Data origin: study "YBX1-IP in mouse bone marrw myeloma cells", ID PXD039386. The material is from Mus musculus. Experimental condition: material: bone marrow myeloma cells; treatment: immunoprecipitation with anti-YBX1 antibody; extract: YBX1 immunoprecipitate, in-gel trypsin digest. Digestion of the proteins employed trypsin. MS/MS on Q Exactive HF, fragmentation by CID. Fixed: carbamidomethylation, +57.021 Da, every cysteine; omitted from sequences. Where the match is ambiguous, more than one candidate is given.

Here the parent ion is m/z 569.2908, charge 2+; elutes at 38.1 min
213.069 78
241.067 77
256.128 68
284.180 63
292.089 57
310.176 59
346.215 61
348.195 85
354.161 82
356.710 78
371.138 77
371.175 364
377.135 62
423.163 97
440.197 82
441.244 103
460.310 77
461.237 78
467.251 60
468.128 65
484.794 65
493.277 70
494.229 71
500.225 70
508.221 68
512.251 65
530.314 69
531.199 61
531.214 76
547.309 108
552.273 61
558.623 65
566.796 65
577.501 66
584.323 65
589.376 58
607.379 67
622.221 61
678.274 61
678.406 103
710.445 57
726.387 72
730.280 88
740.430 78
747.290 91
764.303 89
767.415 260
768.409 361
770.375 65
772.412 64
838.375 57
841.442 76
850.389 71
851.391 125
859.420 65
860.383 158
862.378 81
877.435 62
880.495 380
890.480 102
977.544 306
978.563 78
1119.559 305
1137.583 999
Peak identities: 460.310 [y4]; 607.379 [y5]; 767.415 [y6]; 880.495 [y7]; 977.544 [y8]; 371.175 [b3]; 531.199 [b4]; 678.274 [b5]; 589.376 [y5-H2O]; 747.290 [b6-H2O]; 860.383 [b7-H2O]; 1137.583 [precursor]; 508.221 [internal LCFS]
Peptide candidates:
1. CPLCFSILK: 99%
Theoretical neutral mass: 1136.5722 Da
Precursor error: -4.5 ppm
Backbone bonds with an ion: 5 of 8
From protein: Activity-dependent neuroprotector homeobox protein (Adnp, Q9Z103)
Taxon: Mus musculus
Cleavage: one end was not made by the enzyme
Residues the ladder does not order: S6-K9